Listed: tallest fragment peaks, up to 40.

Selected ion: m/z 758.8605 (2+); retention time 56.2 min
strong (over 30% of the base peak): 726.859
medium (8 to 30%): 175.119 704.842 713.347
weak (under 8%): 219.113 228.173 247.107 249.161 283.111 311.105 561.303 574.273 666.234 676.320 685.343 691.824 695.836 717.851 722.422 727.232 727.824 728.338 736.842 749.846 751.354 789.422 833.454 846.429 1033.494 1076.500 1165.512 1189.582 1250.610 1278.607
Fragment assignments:
precursor-64^2	726.859
y1	175.119
y9-17	1076.500
b11-64	1278.607
precursor-18^2	749.846
a2	283.111
b2-64	247.107
y10-17	1189.582
y6	722.422
b10-64	1165.512
b2	311.105
y11^2	685.343
Interpretation: M[Oxidation]YLGYEYVTAIR, carrying a sodium ion in place of a proton (+21.982 Da) at an undetermined site
Confidence in the match: 0.40
Close rivals: none found
Precursor neutral mass: 1515.706 Da

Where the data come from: Sample organism: Homo sapiens. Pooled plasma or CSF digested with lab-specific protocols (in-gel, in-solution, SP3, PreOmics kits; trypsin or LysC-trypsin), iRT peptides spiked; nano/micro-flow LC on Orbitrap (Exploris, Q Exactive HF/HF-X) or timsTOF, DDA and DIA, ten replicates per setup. Digestion: trypsin. Fragmentation mode: HCD.